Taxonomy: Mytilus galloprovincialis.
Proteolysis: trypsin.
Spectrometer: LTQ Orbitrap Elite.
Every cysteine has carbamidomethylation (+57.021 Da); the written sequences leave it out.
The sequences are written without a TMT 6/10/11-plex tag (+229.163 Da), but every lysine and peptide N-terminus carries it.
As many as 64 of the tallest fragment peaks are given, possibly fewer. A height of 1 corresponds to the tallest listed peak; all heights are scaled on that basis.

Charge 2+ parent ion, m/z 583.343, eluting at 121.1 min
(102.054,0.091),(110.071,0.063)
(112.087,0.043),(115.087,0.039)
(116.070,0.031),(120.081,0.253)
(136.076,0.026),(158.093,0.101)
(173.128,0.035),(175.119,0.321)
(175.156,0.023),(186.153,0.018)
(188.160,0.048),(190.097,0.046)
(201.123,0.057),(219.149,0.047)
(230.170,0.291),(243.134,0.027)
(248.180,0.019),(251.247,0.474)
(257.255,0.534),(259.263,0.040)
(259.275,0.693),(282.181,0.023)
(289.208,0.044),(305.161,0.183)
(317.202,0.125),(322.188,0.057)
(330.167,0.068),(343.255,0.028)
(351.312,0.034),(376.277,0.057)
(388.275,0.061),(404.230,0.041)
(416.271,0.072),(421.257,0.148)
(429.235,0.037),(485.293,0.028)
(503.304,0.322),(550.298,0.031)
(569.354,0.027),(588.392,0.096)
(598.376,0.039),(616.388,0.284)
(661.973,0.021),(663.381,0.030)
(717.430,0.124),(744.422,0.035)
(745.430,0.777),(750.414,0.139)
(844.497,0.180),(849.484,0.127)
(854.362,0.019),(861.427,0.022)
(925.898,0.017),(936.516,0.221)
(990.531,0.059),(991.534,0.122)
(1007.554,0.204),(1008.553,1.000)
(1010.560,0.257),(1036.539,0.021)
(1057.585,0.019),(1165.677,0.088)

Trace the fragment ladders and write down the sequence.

For precursor m/z 583.343 and charge 2+: neutral mass 1164.671 Da.

Take water plus a proton (19.018) as the start and read the y series from the C-terminus:
y1 175.119: +156.101 = R
y2 322.188: +147.069 = F
y3 421.257: +99.069 = V
y4 550.298: +129.041 = E
y5 663.381: +113.083 = L/I
y6 750.414: +87.033 = S
y7 849.484: +99.070 = V
MH+ - last y ion: 316.19 = S with the terminal +229.16

b ladder as read from the N-terminus, with a proton (1.007) as the base:
b1 317.202: +316.195 = S with the terminal +229.16
b2 416.271: +99.069 = V
b3 503.304: +87.033 = S
b4 616.388: +113.084 = L/I
b5 745.430: +129.042 = E
b6 844.497: +99.067 = V
Gap between the last b ion and the whole peptide (MH+, less water): 303.17 = a gap that could be F + R

Match: SVSIEVFR, calculated mass 1164.671 Da. These steps cannot tell L from I.

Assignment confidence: 0.99
Peaks accounted for:
| m/z | ion |
|---|---|
| 175.119 | y1 |
| 322.188 | y2 |
| 421.257 | y3 |
| 550.298 | y4 |
| 663.381 | y5 |
| 750.414 | y6 |
| 849.484 | y7 |
| 317.202 | b1 |
| 416.271 | b2 |
| 503.304 | b3 |
| 616.388 | b4 |
| 745.430 | b5 |
| 844.497 | b6 |
| 158.093 | y1-NH3 |
| 305.161 | y2-NH3 |
| 404.230 | y3-NH3 |
| 485.293 | b3-H2O |
| 598.376 | b4-H2O |
| 289.208 | a1 |
| 388.275 | a2 |
| 588.392 | a4 |
| 717.430 | a5 |
| 1165.677 | precursor |
| 330.167 | internal-SIE |
| 429.235 | internal-VSIE |
| 102.054 | E immonium |
| 112.087 | R-NH3 immonium |
| 120.081 | F immonium |
| 230.170 | cleaved tag |